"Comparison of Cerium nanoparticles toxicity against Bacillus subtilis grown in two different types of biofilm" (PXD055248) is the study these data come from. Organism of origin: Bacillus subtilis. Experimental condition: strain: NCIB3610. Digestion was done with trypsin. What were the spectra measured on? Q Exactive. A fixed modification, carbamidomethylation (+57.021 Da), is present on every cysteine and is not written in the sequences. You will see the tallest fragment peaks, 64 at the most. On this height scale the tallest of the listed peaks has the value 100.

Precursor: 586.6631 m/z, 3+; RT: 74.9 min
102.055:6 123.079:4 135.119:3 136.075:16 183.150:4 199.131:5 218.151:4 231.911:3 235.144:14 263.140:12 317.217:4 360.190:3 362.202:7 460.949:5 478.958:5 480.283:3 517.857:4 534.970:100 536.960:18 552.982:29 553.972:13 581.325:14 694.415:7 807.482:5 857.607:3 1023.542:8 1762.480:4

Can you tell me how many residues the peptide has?
15 amino acid residues.

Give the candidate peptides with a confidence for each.
YVVYPLSELITYVAK (confidence 99%)

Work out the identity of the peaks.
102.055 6 Imm-E
123.079 4 unknown
135.119 3 unknown
136.075 16 Imm-Y
183.150 4 unknown
199.131 5 unknown
218.151 4 y2
231.911 3 unknown
235.144 14 a2
263.140 12 b2
317.217 4 y3
360.190 3 VYP internal
362.202 7 b3
460.949 5 unknown
478.958 5 unknown
480.283 3 y4
517.857 4 unknown
534.970 100 unknown
536.960 18 unknown
552.982 29 unknown
553.972 13 unknown
581.325 14 y5
694.415 7 y6
807.482 5 y7
857.607 3 unknown
1023.542 8 unknown
1762.480 4 unknown